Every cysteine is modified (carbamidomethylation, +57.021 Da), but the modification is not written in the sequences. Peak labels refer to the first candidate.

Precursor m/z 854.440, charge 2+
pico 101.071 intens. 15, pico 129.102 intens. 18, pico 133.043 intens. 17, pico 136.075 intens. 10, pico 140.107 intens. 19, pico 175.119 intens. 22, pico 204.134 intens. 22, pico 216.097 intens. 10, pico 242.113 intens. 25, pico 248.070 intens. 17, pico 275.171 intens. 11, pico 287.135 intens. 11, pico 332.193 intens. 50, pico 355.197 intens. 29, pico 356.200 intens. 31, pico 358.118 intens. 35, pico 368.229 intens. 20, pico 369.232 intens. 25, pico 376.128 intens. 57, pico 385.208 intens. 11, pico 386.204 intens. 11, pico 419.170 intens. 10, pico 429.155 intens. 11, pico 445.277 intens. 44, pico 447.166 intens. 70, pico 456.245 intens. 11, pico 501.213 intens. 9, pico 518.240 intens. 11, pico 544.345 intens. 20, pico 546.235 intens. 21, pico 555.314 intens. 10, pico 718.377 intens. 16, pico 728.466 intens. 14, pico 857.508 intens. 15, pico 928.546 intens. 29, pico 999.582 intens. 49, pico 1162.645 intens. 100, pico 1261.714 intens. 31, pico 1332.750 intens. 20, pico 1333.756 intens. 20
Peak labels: y2+ +GK at 204.13, y3+ +A at 275.17, y4+ +G at 332.19, y5+ +I at 445.28, y6+ +V at 544.35, y7+ +K[Propionyl] at 728.47, y8+ +E at 857.51, y9+ +A at 928.55, y10+ +A at 999.58, y11+ +Y at 1162.65, y12+ +V at 1261.71, y13+ +A at 1332.75, b2+ +CS at 248.07, b3+ +Q at 376.13, b4+ +A at 447.17, b5+ +V at 546.24, y1-H2O+ at 129.10, b3-H2O+ at 358.12, b4-H2O+ at 429.16, a1+ at 133.04, a4+ at 419.17, a5+ at 518.24, int(SQ) at 216.10, int(SQA) at 287.14, int(AEK[Propionyl]) at 385.21, int(SQAV) at 386.20, int(AAEK[Propionyl]) at 456.25, Imm-Q at 101.07, Imm-Y at 136.08, y13+ M+1 at 1333.76
Rank 1: CSQAVYAAEK[Propionyl]VIGAGK
Probability: 90%
Modified residues: propionylation on K10 | Chemical formula: C74H122N20O24S | Explained intensity: 79% | Cleavages seen: 13 of 15 | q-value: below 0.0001 | Neutral mass: 1706.865 Da | Residues whose order the peaks leave open: C1-S2, G15-K16

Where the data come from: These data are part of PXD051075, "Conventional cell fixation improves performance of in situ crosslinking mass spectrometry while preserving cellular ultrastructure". Organisms in this study: Escherichia coli and Homo sapiens. Digestion enzyme: trypsin. The fragmentation method was HCD, and the measurements were made on Orbitrap Eclipse.